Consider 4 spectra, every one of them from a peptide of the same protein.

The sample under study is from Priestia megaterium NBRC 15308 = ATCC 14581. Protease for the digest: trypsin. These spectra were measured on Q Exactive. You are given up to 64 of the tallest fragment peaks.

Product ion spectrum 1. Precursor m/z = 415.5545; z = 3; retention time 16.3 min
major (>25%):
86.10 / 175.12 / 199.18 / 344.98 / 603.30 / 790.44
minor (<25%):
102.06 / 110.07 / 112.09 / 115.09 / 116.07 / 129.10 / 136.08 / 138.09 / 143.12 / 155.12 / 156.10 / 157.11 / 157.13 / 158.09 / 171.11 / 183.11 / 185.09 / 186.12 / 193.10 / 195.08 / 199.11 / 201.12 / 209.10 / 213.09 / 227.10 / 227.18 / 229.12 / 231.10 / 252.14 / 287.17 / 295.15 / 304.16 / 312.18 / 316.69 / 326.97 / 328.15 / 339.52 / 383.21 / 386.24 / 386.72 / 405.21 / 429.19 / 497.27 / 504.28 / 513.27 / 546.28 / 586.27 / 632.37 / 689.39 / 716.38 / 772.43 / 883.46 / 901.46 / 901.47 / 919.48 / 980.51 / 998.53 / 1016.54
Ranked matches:
  IDPETGKVTER [very high, 99%]
Ion assignments: imm(L/I) (86.10), y1 (175.12), y7 (790.44), int PE-CO (199.11), y3 (405.21), y4 (504.28), a2 (201.12), y6 (689.39), int PE (227.10), b2 (229.12), y8-H2O (901.47), y9 (1016.54), y8 (919.48), int GK (186.12), y9-H2O (998.53), y1-NH3 (158.09), y5 (632.37), int DP (213.09), int DP-CO (185.09), int PET (328.15), y2 (304.16), int TGKV (386.24), y7-H2O (772.43), int TGK (287.17), y7-H2O^2+ (386.72), imm(E) (102.06), imm(R-NH3) (112.09), y9^3+ (339.52), y5^2+ (316.69), int ET (231.10), int PETGK (513.27), y1-H2O (157.11)
Another precursor seems to contribute: LIGYAHR [z=2] - b2 (227.18), y3 (383.21), y4 (546.28), y5 (603.30), y6 (716.38)

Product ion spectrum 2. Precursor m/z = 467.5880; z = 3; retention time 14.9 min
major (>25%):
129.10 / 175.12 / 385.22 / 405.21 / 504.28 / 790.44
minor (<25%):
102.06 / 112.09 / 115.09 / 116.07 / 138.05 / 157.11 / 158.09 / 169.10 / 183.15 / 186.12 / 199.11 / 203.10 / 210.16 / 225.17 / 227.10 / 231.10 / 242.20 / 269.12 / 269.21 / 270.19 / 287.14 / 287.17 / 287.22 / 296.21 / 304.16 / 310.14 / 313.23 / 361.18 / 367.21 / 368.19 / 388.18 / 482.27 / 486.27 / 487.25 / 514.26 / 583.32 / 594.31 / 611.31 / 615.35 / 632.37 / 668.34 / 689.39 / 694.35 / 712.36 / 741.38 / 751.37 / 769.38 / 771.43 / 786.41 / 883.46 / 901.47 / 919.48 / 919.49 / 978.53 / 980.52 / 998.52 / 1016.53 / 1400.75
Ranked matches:
  RIDPETGKVTER [very high, 99%]
Ion assignments: b3 (385.22), y4 (504.28), y1 (175.12), y3 (405.21), y7 (790.44), y6 (689.39), b5 (611.31), b4 (482.27), int GK (186.12), b3-NH3 (368.19), y5 (632.37), imm(E) (102.06), int PE-CO (199.11), a5 (583.32), int PE (227.10), imm(R-NH3) (112.09), y9 (1016.53), b3-H2O (367.21), b7 (769.38), b2 (270.19), y1-H2O (157.11), y8-H2O (901.47), y1-NH3 (158.09), y5-NH3 (615.35), y2 (304.16), y9-H2O (998.52), a2 (242.20), y4-H2O (486.27), int ET (231.10), b6-H2O (694.35), y8 (919.48), precursor (1400.75), int TGK (287.17), y3-NH3 (388.18), b6 (712.36), y2-NH3 (287.14), y4-NH3 (487.25), b7-H2O (751.37), b9-H2O (978.53), int ET-CO (203.10), a7 (741.38)

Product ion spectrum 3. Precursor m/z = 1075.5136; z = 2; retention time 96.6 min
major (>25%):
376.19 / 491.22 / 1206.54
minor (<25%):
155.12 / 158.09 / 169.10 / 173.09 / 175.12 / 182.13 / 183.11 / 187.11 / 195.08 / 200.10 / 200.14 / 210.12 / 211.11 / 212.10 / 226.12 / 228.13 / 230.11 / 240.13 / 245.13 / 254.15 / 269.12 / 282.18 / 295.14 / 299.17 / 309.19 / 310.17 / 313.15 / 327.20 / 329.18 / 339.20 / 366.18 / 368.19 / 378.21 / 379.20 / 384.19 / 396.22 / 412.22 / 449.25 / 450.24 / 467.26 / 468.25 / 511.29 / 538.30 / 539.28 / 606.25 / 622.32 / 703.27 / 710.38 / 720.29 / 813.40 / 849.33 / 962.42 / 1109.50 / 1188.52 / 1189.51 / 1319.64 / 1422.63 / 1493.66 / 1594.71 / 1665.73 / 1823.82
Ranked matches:
  QVVSAATACIPFLENDDSNR [very high, 99%]
Ion assignments: y10 (1206.54), y3 (376.19), y4 (491.22), y12 (1422.63), a2 (200.14), y14 (1594.71), b2 (228.13), y13 (1493.66), b2-H2O (210.12), b3-NH3 (310.17), y6 (720.29), b3-H2O (309.19), b5-NH3 (468.25), y10-NH3 (1189.51), y1 (175.12), b3 (327.20), b6-NH3 (539.28), y7 (849.33), b6-H2O (538.30), b5-H2O (467.26), int VS-H2O (169.10), y6-NH3 (703.27), b4-H2O (396.22), y10-H2O (1188.52), y17 (1823.82), y8 (962.42), y5 (606.25), int SAA (230.11), b8-H2O (710.38), int SAA-H2O (212.10), int PF (245.13), int VSAA (329.18), int AT (173.09), y1-NH3 (158.09), b2-NH3 (211.11), b9-H2O (813.40), int VS (187.11)

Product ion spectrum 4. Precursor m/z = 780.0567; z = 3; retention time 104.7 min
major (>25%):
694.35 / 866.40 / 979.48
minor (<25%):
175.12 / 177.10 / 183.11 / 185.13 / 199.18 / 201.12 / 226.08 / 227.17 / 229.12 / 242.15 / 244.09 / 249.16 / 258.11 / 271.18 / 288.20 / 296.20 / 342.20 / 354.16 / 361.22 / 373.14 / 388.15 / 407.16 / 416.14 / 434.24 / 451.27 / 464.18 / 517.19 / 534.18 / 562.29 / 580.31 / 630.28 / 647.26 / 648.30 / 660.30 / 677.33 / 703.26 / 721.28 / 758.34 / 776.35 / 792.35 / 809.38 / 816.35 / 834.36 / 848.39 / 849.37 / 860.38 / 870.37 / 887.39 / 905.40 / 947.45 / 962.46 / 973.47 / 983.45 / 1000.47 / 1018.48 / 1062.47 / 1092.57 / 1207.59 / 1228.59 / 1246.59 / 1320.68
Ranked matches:
  ALGFGSDQEIIDLIGDNEYIR [very high, 99%]
Ion assignments: y7 (866.40), y5 (694.35), y8 (979.48), b9 (905.40), y1 (175.12), y6 (809.38), y3 (451.27), b9-H2O (887.39), b10 (1018.48), int ID (229.12), b12 (1246.59), y10 (1207.59), b10-H2O (1000.47), y7-NH3 (849.37), y9 (1092.57), int NEY (407.16), int DQ (244.09), y5-NH3 (677.33), int ID-CO (201.12), b2 (185.13), int IID (342.20), y2 (288.20), y4 (580.31), b3 (242.15), int II-CO (199.18), b8 (776.35), b8-H2O (758.34), y3-NH3 (434.24), y2-NH3 (271.18), int GDNE (416.14), int GSDQ (388.15), y11 (1320.68), b7 (648.30), b12-H2O (1228.59), int QE (258.11), y7-H2O (848.39), y4-H2O (562.29), y6-NH3 (792.35), int DQE (373.14), y8-NH3 (962.46), int II (227.17)

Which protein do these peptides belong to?
DNA-directed RNA polymerase subunit beta (rpoB, A0A0B6AKT8).

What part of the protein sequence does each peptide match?
ALGFGSDQEIIDLIGDNEYIR (198-218), RIDPETGKVTER (549-560), IDPETGKVTER (550-560), QVVSAATACIPFLENDDSNR (617-636).

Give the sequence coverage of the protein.
Out of 1187 residues, 53; that is 4%.